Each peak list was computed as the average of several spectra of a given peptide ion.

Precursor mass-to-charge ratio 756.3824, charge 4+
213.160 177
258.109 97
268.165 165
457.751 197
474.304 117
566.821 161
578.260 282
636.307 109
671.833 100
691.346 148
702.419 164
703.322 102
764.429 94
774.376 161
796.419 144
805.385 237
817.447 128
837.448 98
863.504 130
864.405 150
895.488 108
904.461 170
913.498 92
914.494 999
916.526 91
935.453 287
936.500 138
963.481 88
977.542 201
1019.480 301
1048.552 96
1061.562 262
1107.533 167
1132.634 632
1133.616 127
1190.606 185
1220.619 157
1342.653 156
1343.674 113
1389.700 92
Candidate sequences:
1. VSLIHVDVN[Deamidated]YSDLYTGLIDVNLGDMQK, 0.90
Share of listed intensity explained: 20%
Source protein: Universal stress protein A (uspA, P0AED0)
Protein positions: 34-60
Taxon: Escherichia coli
Residues the ladder does not order: V1-D7, N9-D12, L13-I18, G23-K27
Peak identities: y5 at 578.260; y6 at 691.346; y7 at 805.385; y8 at 904.461; y9 at 1019.480; b7 at 764.429; b8 at 863.504; b12 at 1343.674

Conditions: In terms of species, the sample is from Escherichia coli. These are HCD spectra.